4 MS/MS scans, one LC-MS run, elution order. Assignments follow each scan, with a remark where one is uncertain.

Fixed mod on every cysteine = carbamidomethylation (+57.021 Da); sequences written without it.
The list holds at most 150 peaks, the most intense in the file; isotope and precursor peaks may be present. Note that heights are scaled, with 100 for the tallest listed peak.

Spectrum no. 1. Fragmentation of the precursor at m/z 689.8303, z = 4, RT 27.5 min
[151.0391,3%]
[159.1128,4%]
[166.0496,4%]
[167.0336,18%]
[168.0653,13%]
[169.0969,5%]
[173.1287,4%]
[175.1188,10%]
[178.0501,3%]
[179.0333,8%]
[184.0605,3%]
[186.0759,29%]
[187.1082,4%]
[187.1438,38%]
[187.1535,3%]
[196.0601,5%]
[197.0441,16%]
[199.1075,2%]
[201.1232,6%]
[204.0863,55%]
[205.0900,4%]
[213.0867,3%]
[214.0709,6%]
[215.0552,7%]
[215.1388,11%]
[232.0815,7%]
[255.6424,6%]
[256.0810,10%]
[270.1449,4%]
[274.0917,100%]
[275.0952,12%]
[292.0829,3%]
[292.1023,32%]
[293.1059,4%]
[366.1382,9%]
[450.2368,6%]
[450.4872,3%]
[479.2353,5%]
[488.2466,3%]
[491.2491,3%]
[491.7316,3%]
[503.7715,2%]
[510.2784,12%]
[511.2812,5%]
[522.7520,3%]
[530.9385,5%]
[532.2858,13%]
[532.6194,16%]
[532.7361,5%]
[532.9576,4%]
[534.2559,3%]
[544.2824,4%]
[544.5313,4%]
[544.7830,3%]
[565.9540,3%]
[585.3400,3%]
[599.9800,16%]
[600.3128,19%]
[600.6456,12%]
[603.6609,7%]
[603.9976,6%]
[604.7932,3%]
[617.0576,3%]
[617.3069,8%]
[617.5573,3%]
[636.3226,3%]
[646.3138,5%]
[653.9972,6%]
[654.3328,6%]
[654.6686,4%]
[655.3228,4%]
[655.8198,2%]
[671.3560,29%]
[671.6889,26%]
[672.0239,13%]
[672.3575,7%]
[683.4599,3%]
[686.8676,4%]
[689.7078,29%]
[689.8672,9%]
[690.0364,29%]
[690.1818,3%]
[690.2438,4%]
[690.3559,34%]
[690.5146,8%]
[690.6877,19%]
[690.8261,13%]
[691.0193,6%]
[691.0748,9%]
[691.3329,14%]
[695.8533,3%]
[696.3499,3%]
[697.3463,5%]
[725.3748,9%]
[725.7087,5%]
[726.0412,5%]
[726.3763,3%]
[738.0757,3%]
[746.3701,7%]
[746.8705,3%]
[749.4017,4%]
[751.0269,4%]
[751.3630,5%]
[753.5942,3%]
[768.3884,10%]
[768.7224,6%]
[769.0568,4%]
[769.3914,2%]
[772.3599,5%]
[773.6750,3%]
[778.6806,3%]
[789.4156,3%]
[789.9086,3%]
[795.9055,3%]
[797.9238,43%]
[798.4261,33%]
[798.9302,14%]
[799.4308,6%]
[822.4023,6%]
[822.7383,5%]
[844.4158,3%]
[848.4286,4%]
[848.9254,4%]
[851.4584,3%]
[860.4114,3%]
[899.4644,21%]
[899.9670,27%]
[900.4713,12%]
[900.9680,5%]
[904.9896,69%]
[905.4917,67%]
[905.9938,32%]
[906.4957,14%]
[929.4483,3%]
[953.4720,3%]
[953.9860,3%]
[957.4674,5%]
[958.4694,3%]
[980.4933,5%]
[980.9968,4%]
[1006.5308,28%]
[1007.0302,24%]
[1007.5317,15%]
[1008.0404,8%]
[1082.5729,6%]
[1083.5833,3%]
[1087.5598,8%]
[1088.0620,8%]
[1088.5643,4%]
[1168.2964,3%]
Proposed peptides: no confident match
Observed mass: 2755.292 Da

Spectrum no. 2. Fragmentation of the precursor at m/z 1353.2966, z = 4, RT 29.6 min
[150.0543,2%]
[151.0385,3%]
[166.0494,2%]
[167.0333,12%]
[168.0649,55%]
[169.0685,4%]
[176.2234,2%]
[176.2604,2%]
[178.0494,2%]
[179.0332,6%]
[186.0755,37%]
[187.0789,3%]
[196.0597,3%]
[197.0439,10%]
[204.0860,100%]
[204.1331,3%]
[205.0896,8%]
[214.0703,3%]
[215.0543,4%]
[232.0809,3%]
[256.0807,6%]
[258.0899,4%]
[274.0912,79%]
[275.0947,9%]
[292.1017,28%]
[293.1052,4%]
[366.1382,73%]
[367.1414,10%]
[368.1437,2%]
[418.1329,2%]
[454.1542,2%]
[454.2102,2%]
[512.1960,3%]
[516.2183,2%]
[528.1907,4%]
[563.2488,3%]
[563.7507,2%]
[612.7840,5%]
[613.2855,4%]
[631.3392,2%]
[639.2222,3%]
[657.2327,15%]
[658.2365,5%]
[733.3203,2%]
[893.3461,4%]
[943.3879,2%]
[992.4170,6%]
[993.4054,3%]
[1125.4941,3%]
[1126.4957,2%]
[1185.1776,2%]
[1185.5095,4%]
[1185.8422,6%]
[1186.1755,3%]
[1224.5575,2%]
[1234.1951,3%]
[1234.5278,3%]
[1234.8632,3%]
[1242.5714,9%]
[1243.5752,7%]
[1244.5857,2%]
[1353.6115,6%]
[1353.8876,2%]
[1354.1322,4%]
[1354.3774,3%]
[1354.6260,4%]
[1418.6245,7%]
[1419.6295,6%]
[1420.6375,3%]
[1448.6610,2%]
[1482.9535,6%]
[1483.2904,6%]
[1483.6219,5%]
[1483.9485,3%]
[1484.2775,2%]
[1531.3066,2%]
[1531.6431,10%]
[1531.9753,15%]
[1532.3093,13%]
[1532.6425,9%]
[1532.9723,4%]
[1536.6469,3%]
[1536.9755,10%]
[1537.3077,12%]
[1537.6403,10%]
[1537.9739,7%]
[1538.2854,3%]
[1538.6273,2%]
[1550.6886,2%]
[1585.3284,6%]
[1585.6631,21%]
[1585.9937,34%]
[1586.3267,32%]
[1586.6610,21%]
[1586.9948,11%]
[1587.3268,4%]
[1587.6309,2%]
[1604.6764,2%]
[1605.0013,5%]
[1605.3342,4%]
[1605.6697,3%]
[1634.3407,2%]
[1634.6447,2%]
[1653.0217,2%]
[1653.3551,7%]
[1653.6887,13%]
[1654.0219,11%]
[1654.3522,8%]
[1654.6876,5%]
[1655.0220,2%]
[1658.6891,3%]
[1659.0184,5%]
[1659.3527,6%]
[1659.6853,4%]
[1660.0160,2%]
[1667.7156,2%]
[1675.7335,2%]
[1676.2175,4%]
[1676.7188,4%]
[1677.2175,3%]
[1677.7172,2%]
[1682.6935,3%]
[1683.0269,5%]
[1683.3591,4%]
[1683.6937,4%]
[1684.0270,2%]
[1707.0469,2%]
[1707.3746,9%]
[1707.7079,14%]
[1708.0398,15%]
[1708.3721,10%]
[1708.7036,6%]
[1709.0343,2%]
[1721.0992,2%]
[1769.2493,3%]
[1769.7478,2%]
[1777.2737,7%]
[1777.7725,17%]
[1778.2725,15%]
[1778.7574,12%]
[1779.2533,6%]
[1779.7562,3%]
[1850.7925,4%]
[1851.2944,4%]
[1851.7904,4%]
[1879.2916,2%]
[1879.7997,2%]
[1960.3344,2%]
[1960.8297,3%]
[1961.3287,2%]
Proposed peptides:
#1 LGCQHHCVPTLDGPTCYCN[Glycan:HexNAc4Hex5Fuc1NeuAc1]SSFQLQADGK | 90%
Modifications: an N-glycan of composition HexNAc4Hex5Fuc1NeuAc1 on N19; Calculated monoisotopic mass: 5409.1722 Da; Mass error: -2.8 ppm; Share of listed intensity explained: 46%; Observed mass: 5409.157 Da; Residues whose order the peaks leave open: L1-H6, P9-D12, G13-Q23, L24-D27, G28-K29
Annotated peaks:
168.0649 oxonium HexNAc-2H2O
169.0685 oxonium HexNAc-2H2O 13C
186.0755 oxonium HexNAc-H2O
187.0789 oxonium HexNAc-H2O 13C
204.0860 oxonium HexNAc
204.1331 y2
205.0896 oxonium HexNAc 13C
274.0912 oxonium NeuAc-H2O
275.0947 oxonium NeuAc-H2O 13C
292.1017 oxonium NeuAc
293.1052 oxonium NeuAc 13C
366.1382 oxonium HexHexNAc
367.1414 oxonium HexHexNAc 13C
368.1437 oxonium HexHexNAc 13C2
512.1960 oxonium HexHexNAcFuc
528.1907 oxonium Hex2HexNAc
631.3392 y6
657.2327 oxonium HexHexNAcNeuAc
658.2365 oxonium HexHexNAcNeuAc 13C
733.3203 b6
893.3461 b7
992.4170 b8
1185.1776 Y1+++
1185.5095 Y1+++ 13C
1185.8422 Y1+++ 13C2
1186.1755 Y1+++ 13C3
1418.6245 b12
1419.6295 b12 13C
1420.6375 b12 13C2
1675.7335 Y0++
1777.2737 Y1++
1777.7725 Y1++ 13C
1778.2725 Y1++ 13C2

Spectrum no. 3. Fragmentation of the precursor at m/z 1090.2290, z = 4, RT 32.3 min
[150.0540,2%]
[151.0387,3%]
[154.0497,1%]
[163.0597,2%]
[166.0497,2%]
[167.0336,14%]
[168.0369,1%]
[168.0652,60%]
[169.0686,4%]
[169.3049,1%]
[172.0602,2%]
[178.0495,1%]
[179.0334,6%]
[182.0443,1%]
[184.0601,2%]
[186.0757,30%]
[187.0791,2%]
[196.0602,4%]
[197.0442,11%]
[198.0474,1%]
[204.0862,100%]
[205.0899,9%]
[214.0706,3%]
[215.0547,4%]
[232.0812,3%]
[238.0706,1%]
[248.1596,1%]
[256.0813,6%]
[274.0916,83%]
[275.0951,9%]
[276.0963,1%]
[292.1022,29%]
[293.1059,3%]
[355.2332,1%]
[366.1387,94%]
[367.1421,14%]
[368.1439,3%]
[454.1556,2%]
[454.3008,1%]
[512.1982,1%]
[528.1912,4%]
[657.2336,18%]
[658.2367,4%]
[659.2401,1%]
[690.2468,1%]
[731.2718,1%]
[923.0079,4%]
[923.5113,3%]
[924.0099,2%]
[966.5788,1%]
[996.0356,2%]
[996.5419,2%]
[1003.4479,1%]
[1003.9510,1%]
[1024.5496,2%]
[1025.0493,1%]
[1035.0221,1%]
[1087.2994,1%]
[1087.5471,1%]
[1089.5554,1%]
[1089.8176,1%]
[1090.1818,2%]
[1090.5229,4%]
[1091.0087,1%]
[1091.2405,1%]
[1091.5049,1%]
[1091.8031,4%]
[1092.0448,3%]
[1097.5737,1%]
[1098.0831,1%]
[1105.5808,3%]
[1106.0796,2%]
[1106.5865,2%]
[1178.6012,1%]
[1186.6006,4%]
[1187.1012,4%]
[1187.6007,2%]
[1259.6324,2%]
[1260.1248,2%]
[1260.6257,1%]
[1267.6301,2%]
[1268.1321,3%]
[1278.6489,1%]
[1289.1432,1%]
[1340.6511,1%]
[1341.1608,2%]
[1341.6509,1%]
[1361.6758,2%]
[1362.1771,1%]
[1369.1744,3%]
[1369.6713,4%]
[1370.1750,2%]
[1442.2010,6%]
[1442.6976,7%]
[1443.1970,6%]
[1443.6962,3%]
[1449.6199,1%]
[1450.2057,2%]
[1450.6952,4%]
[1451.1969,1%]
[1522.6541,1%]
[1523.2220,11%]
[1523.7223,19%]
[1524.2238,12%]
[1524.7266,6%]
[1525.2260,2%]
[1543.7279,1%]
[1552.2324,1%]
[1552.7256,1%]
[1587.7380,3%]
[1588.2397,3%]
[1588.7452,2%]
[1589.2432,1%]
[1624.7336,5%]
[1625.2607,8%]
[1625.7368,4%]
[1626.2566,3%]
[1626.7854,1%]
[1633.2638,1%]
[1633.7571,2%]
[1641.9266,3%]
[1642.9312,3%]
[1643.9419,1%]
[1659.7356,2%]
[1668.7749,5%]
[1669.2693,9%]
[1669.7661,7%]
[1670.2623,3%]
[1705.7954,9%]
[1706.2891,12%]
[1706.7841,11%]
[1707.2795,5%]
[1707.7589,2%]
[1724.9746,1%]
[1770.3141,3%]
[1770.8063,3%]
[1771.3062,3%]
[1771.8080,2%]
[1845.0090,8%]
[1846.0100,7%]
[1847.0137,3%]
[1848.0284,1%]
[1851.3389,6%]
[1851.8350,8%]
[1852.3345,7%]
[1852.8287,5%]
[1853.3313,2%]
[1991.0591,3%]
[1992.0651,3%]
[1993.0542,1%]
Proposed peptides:
#1 LLQVVYLHSNN[Glycan:HexNAc5Hex6Fuc1NeuAc2]ITK | 90%
Modifications: an N-glycan of composition HexNAc5Hex6Fuc1NeuAc2 on N11; Calculated monoisotopic mass: 4356.8875 Da; Mass error: -0.1 ppm; Share of listed intensity explained: 61%; Observed mass: 4356.887 Da; Residues whose order the peaks leave open: L1-Q3, V5-I12, T13-K14
Annotated peaks:
168.0652 oxonium HexNAc-2H2O
169.0686 oxonium HexNAc-2H2O 13C
186.0757 oxonium HexNAc-H2O
187.0791 oxonium HexNAc-H2O 13C
204.0862 oxonium HexNAc
205.0899 oxonium HexNAc 13C
248.1596 y2
274.0916 oxonium NeuAc-H2O
275.0951 oxonium NeuAc-H2O 13C
276.0963 oxonium NeuAc-H2O 13C2
292.1022 oxonium NeuAc
293.1059 oxonium NeuAc 13C
355.2332 b3
366.1387 oxonium HexHexNAc
367.1421 oxonium HexHexNAc 13C
368.1439 oxonium HexHexNAc 13C2
454.3008 b4
512.1982 oxonium HexHexNAcFuc
528.1912 oxonium Hex2HexNAc
657.2336 oxonium HexHexNAcNeuAc
658.2367 oxonium HexHexNAcNeuAc 13C
659.2401 oxonium HexHexNAcNeuAc 13C2
923.0079 Y1++
923.5113 Y1++ 13C
924.0099 Y1++ 13C2
996.0356 Y1+Fuc++
996.5419 Y1+Fuc++ 13C
1024.5496 Y2++
1025.0493 Y2++ 13C
1097.5737 Y2+Fuc++
1098.0831 Y2+Fuc++ 13C
1105.5808 Y3++
1106.0796 Y3++ 13C
1106.5865 Y3++ 13C2
1186.6006 Y4++
1187.1012 Y4++ 13C
1187.6007 Y4++ 13C2
1267.6301 Y5++
1268.1321 Y5++ 13C
1641.9266 Y0
1642.9312 Y0 13C
1643.9419 Y0 13C2
1845.0090 Y1
1846.0100 Y1 13C
1847.0137 Y1 13C2
1848.0284 Y1 13C3
1991.0591 Y1+Fuc
1992.0651 Y1+Fuc 13C
1993.0542 Y1+Fuc 13C2

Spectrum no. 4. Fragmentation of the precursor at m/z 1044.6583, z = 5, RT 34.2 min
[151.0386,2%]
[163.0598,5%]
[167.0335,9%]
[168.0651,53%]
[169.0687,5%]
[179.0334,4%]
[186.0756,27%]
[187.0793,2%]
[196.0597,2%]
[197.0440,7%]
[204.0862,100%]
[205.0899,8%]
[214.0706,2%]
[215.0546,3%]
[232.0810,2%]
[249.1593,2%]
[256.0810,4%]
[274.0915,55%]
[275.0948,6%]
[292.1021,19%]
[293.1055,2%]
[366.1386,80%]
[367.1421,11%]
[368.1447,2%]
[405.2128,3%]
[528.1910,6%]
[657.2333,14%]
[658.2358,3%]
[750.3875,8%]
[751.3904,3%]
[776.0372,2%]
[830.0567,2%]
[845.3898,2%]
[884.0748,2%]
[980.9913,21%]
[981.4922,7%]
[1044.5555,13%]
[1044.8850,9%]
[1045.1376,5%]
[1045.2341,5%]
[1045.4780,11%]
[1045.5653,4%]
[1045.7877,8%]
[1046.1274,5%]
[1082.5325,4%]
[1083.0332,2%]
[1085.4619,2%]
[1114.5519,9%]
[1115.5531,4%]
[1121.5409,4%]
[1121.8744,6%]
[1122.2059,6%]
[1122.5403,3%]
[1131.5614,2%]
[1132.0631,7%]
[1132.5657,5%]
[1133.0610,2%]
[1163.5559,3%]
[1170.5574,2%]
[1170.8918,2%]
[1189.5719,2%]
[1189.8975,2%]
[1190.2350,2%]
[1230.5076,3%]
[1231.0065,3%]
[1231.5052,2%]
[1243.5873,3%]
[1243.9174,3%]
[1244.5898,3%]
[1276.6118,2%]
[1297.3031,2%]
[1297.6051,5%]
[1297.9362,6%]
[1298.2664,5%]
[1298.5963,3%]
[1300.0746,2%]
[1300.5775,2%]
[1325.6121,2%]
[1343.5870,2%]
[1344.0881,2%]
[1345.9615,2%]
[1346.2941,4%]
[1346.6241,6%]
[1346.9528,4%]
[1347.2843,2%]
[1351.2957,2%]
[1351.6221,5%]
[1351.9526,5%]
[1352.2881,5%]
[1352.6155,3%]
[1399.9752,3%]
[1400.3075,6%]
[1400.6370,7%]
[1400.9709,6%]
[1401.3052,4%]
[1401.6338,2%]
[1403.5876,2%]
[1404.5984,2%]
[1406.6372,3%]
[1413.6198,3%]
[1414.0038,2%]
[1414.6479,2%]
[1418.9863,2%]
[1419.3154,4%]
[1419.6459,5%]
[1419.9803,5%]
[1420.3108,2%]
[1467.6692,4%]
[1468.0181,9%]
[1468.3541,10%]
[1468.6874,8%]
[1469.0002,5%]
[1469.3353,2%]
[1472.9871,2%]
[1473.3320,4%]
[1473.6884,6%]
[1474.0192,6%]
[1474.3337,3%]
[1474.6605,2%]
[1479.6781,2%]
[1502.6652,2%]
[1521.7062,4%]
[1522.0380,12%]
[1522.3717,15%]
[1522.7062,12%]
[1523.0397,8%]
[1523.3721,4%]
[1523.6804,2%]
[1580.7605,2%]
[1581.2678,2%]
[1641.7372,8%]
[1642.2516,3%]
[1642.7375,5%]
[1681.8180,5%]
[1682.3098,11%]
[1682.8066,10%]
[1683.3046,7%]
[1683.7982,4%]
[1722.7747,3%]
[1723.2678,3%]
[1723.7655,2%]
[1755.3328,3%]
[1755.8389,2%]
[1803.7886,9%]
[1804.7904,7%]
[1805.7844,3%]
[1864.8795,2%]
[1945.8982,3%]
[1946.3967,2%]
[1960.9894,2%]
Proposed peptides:
#1 YIQVVYLHNNN[Glycan:HexNAc4Hex5Fuc1NeuAc1]ISVVGSSDFCPPGHNTK | 90%
Modifications: an N-glycan of composition HexNAc4Hex5Fuc1NeuAc1 on N11; Calculated monoisotopic mass: 5218.2593 Da; Mass error: -0.8 ppm; Share of listed intensity explained: 49%; Observed mass: 5218.255 Da; Residues whose order the peaks leave open: Y1-Q3, V4-V14, G16-C21, P22-K28
Annotated peaks:
168.0651 oxonium HexNAc-2H2O
169.0687 oxonium HexNAc-2H2O 13C
186.0756 oxonium HexNAc-H2O
187.0793 oxonium HexNAc-H2O 13C
204.0862 oxonium HexNAc
205.0899 oxonium HexNAc 13C
249.1593 a2
274.0915 oxonium NeuAc-H2O
275.0948 oxonium NeuAc-H2O 13C
292.1021 oxonium NeuAc
293.1055 oxonium NeuAc 13C
366.1386 oxonium HexHexNAc
367.1421 oxonium HexHexNAc 13C
368.1447 oxonium HexHexNAc 13C2
405.2128 b3
528.1910 oxonium Hex2HexNAc
657.2333 oxonium HexHexNAcNeuAc
658.2358 oxonium HexHexNAcNeuAc 13C
750.3875 y7
751.3904 y7 13C
1121.5409 Y1+++
1121.8744 Y1+++ 13C
1122.2059 Y1+++ 13C2
1122.5403 Y1+++ 13C3
1351.2957 Y5+++
1351.6221 Y5+++ 13C
1351.9526 Y5+++ 13C2
1352.2881 Y5+++ 13C3
1403.5876 y13
1404.5984 y13 13C
1502.6652 y14
1681.8180 Y1++
1682.3098 Y1++ 13C
1682.8066 Y1++ 13C2
1683.3046 Y1++ 13C3

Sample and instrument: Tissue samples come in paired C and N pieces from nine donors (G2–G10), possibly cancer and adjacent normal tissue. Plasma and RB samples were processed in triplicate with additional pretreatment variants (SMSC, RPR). Proteins were cut into peptides with trypsin. The fragments were produced by HCD.